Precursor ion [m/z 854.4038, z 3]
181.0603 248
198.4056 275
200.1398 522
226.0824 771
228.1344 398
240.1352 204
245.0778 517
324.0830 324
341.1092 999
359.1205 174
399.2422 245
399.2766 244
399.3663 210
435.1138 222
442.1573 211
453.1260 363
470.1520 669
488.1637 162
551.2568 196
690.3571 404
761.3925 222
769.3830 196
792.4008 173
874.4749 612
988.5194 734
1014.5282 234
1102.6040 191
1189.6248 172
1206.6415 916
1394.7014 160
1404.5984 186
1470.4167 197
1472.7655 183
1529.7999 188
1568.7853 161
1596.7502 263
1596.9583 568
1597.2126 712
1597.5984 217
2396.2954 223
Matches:
#1 ENDEYYGNNQKPVIQHDAINLS | 0.60
Ion assignments: 226.0824 -> b2-H2O, 341.1092 -> b3-H2O, 359.1205 -> b3, 470.1520 -> b4-H2O, 488.1637 -> b4, 690.3571 -> internal PVIQHD, 769.3830 -> y7, 874.4749 -> y16++, 1189.6248 -> y11-NH3, 1206.6415 -> y11

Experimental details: The sample was taken from Schistosoma mansoni. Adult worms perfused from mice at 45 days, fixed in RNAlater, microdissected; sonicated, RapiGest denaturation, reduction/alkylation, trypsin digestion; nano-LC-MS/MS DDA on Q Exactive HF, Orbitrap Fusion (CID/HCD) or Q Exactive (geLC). Sample details: material: esophageal fragment; time: adult, 45 days after mouse infection. Proteins were subjected to digestion with trypsin.